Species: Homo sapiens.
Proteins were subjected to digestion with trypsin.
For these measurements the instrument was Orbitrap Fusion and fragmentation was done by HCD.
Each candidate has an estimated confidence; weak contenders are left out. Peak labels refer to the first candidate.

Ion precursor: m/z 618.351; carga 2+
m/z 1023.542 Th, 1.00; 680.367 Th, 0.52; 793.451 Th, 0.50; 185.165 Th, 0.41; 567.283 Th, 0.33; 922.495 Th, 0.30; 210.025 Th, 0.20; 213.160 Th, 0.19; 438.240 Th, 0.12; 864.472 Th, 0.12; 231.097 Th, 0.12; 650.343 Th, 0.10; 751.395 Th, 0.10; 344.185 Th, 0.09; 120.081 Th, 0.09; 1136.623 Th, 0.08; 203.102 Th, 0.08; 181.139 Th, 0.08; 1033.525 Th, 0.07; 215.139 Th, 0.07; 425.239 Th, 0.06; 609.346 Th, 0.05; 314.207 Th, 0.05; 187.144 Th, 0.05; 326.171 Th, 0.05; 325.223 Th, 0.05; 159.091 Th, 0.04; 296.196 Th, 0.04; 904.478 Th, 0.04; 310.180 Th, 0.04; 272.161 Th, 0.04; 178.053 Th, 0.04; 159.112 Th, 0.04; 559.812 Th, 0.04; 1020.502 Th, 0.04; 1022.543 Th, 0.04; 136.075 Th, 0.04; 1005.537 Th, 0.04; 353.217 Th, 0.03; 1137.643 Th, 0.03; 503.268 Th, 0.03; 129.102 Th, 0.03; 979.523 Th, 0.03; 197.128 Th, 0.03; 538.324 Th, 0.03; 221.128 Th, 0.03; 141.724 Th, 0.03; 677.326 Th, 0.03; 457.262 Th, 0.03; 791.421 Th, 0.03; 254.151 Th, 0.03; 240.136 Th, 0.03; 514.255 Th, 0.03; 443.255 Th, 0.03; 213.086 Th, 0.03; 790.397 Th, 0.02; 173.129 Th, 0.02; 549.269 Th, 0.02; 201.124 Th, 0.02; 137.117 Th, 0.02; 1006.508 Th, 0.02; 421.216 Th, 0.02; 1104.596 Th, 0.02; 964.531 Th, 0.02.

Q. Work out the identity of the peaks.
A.
| m/z | ion |
|---|---|
| 181.139 | y1 |
| 310.180 | y2 |
| 438.240 | y3 |
| 567.283 | y4 |
| 680.367 | y5 |
| 793.451 | y6 |
| 922.495 | y7 |
| 1023.542 | y8 |
| 1136.623 | y9 |
| 213.160 | b2 |
| 314.207 | b3 |
| 443.255 | b4 |
| 421.216 | y3-NH3 |
| 549.269 | y4-H2O |
| 904.478 | y7-H2O |
| 1005.537 | y8-H2O |
| 1006.508 | y8-NH3 |
| 503.268 | y8-H2O²⁺ |
| 559.812 | y9-H2O²⁺ |
| 296.196 | b3-H2O |
| 425.239 | b4-H2O |
| 538.324 | b5-H2O |
| 185.165 | a2 |
| 609.346 | p-H2O²⁺ |
| 187.144 | LT-CO internal |
| 197.128 | LT-H2O internal |
| 203.102 | TE-CO internal |
| 213.086 | TE-H2O internal |
| 215.139 | LT internal |
| 231.097 | TE internal |
| 326.171 | LTE-H2O internal |
| 344.185 | LTE internal |

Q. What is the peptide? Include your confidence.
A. VLTELLEQER(+6.02) [99%]

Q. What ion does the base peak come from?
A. The identity of the m/z 1023.542 peak is y8: the last 8 residues (TELLEQER), charge 1+.

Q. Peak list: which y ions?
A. y1, y2, y3, y4, y5, y6, y7, y8 and y9.